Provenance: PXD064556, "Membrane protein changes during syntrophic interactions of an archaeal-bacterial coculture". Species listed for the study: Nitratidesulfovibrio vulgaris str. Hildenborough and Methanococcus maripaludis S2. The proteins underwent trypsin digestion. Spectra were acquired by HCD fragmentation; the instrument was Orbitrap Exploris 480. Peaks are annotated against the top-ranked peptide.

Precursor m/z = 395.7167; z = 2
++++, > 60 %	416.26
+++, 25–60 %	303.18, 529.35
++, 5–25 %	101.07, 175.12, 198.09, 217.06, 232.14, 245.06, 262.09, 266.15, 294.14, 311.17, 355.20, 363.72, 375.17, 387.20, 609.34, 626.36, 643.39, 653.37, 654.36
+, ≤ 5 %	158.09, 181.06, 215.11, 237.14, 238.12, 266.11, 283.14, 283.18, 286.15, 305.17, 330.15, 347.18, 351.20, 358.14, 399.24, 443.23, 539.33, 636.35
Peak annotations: y1-NH3 = 158.09; y1 = 175.12; b2-CH4SO = 198.09; y2-NH3 = 215.11; y2 = 232.14; b2-NH3 = 245.06; b2 = 262.09; y3-NH3 = 286.15; y3 = 303.18; b3-CH4SO = 311.17; a3 = 347.18; b3-NH3 = 358.14; precursor-CH4SO²⁺ = 363.72; b3 = 375.17; precursor-NH3²⁺ = 387.20; y4-NH3 = 399.24; y4 = 416.26; y5 = 529.35; y6-NH3 = 626.36; y6 = 643.39
Putative IDs:
1. M[+15.9949]NILAGR, firm, 99%
Monoisotopic mass: 789.4167 Da; Bonds covered: 6 of 6; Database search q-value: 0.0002